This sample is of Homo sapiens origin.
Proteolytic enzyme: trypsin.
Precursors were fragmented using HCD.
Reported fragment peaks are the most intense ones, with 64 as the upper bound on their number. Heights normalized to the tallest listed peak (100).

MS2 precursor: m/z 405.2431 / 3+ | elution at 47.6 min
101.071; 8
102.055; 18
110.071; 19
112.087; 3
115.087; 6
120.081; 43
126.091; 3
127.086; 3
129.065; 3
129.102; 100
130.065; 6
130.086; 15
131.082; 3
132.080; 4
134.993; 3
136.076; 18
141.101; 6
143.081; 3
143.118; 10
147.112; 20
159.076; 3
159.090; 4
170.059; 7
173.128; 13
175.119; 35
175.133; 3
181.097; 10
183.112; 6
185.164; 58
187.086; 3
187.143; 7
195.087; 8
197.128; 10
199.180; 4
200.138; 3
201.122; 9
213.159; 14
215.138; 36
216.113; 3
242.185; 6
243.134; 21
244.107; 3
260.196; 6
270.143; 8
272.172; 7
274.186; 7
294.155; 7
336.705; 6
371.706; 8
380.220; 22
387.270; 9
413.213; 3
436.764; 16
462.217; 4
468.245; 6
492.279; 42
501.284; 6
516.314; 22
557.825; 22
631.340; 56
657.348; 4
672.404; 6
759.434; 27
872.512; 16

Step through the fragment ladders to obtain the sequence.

From precursor m/z 405.2431 and charge 3+, the neutral mass comes to 1212.707 Da.

y series read C-terminus first; origin at water plus a proton (19.018):
y1 175.119: +156.101 = R
y2 274.186: +99.067 = V
y3 387.270: +113.084 = L/I
y4 516.314: +129.044 = E
y5 631.340: +115.026 = D
y6 759.434: +128.094 = K
y7 872.512: +113.078 = L/I
Last y ion to MH+: 341.20 = an unassigned stretch

Reading, N- to C-terminus: [341.20 Da]LKDELVR (unresolved stretches are given as masses). Each L may be isoleucine.

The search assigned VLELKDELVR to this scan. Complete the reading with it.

Gap 341.20 -> VLE (341.195)
The whole peptide comes to 1212.708 Da, against 1212.707 measured.

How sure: 99%
Annotation: imm(E) = 102.055; imm(R-NH3) = 112.087; y1 = 175.119; a2 = 185.164; b2 = 213.159; int(LE-CO) = 215.138; int(LK) = 242.185; int(LE) = 243.134; y2 = 274.186; y6-NH3^2 = 371.706; y6^2 = 380.220; y3 = 387.270; y7^2 = 436.764; y8-H2O^2 = 492.279; y8^2 = 501.284; y4 = 516.314; y9^2 = 557.825; y5 = 631.340; y6 = 759.434; y7 = 872.512